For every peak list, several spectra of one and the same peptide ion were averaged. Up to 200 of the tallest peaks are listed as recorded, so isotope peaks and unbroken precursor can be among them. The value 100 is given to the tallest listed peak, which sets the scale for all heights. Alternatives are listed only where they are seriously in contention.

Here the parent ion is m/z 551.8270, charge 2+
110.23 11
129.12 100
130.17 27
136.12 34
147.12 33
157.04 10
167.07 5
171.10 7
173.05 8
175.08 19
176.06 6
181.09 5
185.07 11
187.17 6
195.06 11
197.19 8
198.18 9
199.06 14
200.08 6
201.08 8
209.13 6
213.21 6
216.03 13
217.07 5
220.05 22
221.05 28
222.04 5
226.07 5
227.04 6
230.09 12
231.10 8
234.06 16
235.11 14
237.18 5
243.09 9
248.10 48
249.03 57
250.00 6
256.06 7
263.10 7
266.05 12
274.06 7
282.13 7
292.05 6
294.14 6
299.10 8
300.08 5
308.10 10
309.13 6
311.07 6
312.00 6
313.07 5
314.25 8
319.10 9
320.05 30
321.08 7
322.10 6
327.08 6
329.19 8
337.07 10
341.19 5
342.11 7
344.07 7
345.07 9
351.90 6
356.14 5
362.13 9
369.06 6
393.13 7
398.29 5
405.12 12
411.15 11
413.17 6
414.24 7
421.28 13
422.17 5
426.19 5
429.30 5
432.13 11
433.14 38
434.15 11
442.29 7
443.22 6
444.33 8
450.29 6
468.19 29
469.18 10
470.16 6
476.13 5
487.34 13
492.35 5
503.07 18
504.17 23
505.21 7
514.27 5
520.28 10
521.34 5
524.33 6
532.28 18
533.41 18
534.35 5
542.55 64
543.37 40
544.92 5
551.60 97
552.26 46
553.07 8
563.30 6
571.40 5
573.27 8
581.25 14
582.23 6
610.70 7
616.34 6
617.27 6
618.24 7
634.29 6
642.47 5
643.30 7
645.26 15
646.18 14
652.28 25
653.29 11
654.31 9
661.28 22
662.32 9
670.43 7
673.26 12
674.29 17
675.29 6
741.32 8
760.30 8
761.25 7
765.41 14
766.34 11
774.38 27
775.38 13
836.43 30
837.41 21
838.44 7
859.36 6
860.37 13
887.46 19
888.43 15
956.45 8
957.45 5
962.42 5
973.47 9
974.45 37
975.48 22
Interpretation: KSIIEVAQSK (99%)
Intensity explained: 29%
Interpreted peaks: y(1)-H2O at 129.12; y(1) at 147.12; b(2)-NH3 at 199.06; b(2) at 216.03; y(2) at 234.06; b(3)-H2O at 311.07; b(3) at 329.19; y(3)-NH3 at 345.07; y(3) at 362.13; a(4) at 414.24; y(4) at 433.14; y(4) iso1 at 434.15; b(4) at 442.29; y(8)++ at 444.33; y(5)-H2O at 514.27; y(5) at 532.28; precursor-H2O++ at 542.55; y(6)-H2O at 643.30; b(6)-H2O at 652.28; y(6) at 661.28; y(6) iso1 at 662.32; b(6) at 670.43; b(7) at 741.32; y(7) at 774.38; y(7) iso1 at 775.38; y(8) at 887.46; y(9) at 974.45; y(9) iso1 at 975.48

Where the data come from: The sample was sourced from Zea mays. Fragmented by HCD. Expect fragment mass errors of up to 0.5 m/z.